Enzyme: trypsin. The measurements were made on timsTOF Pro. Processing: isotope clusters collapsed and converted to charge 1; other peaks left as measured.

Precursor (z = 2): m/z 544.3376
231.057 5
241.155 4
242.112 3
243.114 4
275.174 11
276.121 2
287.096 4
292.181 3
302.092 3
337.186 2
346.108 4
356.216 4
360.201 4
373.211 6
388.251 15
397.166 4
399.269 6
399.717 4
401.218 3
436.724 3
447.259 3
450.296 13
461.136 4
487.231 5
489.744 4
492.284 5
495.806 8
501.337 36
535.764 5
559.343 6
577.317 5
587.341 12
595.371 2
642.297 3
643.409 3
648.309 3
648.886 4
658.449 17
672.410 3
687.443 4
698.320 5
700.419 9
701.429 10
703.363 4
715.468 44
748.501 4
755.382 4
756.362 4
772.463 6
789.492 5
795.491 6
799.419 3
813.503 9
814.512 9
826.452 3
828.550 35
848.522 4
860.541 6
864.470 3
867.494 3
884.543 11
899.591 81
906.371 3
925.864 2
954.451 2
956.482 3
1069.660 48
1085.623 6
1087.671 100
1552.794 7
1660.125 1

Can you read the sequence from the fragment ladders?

The precursor at m/z 544.3376 with charge 2+ has a neutral mass of 1086.661 Da.

y series, reading in from the C-terminus, initial value water plus a proton (19.018):
y ion 275.174: +256.156 = a gap, perhaps K + Q
y ion 388.251: +113.077 = L/I
y ion 501.337: +113.086 = L/I
y ion 715.468: +214.131 = a gap, perhaps L/I + T
y ion 828.550: +113.082 = L/I
y ion 899.591: +71.041 = A
The gap from the last y ion to the whole peptide (MH+) is 188.08, which corresponds to a gap, perhaps G + M, or S + T

Stepping through the b ions from the N-terminus, beginning from a proton (1.007):
b ion 373.211: +372.204 = an open gap
b ion 587.341: +214.130 = a gap, perhaps L/I + T
b ion 700.419: +113.078 = L/I
b ion 813.503: +113.084 = L/I
b ion 884.543: +71.040 = A
Final b -> MH+ less water: 185.11 = a gap, perhaps G + K

From these steps alone: <188.08>AL<214.130>LLA<185.11>. Read L as L or I.

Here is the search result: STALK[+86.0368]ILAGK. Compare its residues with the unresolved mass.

- ST: calculated 188.080, observed 188.08
- K[+86.0368]: calculated 214.132, observed 214.130
- GK: calculated 185.116, observed 185.11
Its calculated mass is 1086.665 Da, and the precursor gives 1086.661.

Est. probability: 90%
Peak annotations:
- y3, 275.174
- y4, 388.251
- y5, 501.337
- y6, 715.468
- y7, 828.550
- y8, 899.591
- y8²⁺, 450.296
- b4, 373.211
- b5, 587.341
- b6, 700.419
- b7, 813.503
- b8, 884.543
- b3-H2O, 242.112
- b7-H2O, 795.491
- a5, 559.343
- precursor, 1087.671
- b7 isotope, 814.512